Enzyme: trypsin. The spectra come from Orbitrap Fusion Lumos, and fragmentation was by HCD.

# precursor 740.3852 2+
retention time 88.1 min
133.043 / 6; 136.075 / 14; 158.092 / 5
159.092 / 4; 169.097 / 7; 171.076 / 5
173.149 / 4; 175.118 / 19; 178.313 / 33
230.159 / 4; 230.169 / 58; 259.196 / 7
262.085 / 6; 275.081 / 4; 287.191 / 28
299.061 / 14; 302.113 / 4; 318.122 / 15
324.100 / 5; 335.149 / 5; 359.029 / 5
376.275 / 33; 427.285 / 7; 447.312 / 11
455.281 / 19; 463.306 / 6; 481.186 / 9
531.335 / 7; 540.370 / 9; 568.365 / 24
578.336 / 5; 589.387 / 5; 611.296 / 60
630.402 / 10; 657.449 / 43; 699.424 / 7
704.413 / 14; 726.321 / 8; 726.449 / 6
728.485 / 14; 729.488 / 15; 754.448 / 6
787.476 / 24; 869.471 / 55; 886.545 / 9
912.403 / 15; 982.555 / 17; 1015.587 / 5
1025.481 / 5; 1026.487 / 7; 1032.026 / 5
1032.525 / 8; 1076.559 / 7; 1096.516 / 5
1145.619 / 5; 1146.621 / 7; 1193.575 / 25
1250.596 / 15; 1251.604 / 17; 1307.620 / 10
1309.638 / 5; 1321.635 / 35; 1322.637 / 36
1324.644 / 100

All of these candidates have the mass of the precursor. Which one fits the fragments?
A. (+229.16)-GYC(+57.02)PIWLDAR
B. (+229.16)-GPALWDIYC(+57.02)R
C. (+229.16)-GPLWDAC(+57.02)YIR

B, which is (+229.16)-GPALWDIYC(+57.02)R. Matches among the b and y ions: 3 for A, 15 for B and 6 for C.

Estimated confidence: 99%
What each peak is:
ion	m/z
imm. C(cam)	133.043
imm. Y	136.075
y1-NH3	158.092
imm. W	159.092
y1	175.118
tag ion	230.169
a1	259.196
b1	287.191
y2-NH3	318.122
y2	335.149
a3	427.285
b3	455.281
y3-NH3	481.186
a4	540.370
b4	568.365
y4	611.296
y5	726.321
a5	726.449
b5	754.448
b6	869.471
y6	912.403
b7	982.555
y7	1025.481
y8	1096.516
b8	1145.619
y9	1193.575